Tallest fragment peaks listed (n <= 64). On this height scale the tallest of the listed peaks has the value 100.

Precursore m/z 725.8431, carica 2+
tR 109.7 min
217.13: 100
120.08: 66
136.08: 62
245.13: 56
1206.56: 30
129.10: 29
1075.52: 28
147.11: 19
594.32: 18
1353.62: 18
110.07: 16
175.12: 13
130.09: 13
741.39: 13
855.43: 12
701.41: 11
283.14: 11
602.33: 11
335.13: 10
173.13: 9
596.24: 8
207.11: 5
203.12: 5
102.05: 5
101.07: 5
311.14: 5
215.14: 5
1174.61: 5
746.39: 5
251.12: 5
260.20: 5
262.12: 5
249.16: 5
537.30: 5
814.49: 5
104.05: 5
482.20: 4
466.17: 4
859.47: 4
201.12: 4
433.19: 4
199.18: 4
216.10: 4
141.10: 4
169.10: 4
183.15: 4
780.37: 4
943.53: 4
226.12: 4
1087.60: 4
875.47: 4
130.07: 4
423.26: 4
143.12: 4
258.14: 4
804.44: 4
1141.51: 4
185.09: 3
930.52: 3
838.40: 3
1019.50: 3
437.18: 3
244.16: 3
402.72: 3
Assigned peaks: 147.11 = y(1), 260.20 = y(2), 423.26 = y(3), 537.30 = y(4), 594.32 = y(5), 741.39 = y(6), 855.43 = y(7), 1075.52 = y(9), 1206.56 = y(10), 1353.62 = y(11), 245.13 = b(2), 433.19 = b(4), 129.10 = y(1)-H2O, 130.09 = y(1)-NH3, 838.40 = y(7)-NH3, 217.13 = a(2), 262.12 = internal NF, 335.13 = internal GYN, 482.20 = internal GYNF, 104.05 = imm. M, 120.08 = imm. F, 136.08 = imm. Y
Putative peptide: PFMGYNFGNYLK
Confidence: confident, 99%
PTMs: none
Calculated mass: 1449.6751 Da
Mass error: -2.4 ppm
Bond coverage: 11 of 11
Protein match: phosphoenolpyruvate carboxykinase (GTP) (MEDL_62370, A0A8S3UYT5)
Protein positions: 507-518
Taxon: Mytilus edulis
Measured neutral mass: 1449.672 Da
Order taken from the database: none

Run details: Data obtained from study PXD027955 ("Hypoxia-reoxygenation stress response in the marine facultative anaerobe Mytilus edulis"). Source organism: Mytilus edulis. Recorded for this sample: material: digestive gland mitochondria; extract: phosphoprotein enrichment; treatment: hypoxia-reoxygenation (10 min anoxia, 15 min reoxygenation). The protease here was trypsin. Source instrument: Q Exactive.